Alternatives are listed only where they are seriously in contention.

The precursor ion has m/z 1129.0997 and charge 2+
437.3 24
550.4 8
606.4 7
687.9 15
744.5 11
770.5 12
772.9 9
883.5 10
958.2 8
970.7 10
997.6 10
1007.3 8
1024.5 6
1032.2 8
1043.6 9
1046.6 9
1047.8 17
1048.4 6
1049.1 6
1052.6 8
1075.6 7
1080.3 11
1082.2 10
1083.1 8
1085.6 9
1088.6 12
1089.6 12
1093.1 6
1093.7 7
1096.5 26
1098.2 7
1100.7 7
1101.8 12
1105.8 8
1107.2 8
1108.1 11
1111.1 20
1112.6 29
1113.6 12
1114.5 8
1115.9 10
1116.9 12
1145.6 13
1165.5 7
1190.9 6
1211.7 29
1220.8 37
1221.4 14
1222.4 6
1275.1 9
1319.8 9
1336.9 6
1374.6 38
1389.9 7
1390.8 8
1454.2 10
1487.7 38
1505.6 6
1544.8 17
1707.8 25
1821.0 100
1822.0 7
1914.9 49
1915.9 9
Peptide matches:
- (tmt)-IPELGEEDVYIGYLPLAH | 0.99
PTMs: a TMT 6/10/11-plex tag on the N-terminus | Precursor mass error: -1.4 ppm | Share of listed intensity explained: 50% | Cleavages seen: 9 of 17 | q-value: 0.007 | Species: Homo sapiens | Measured neutral mass: 2256.185 Da | Peptide ends: one end was not made by the enzyme
Assignments:
437.3 → y4
550.4 → y5
770.5 → y7
883.5 → y8
1046.6 → y9
1145.6 → y10
1914.9 → y17
958.2 → y17++
997.6 → b7
1112.6 → b8
1211.7 → b9
1374.6 → b10
1487.7 → b11
1544.8 → b12
1707.8 → b13
1821.0 → b14
1113.6 → b8 isotope
1822.0 → b14 isotope
1915.9 → y17 isotope

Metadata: Sample species: Homo sapiens. Digested with trypsin. Precursors were fragmented using CID; instrument: Orbitrap Fusion Lumos. Fragment masses are of low resolution, good to about 0.5 m/z.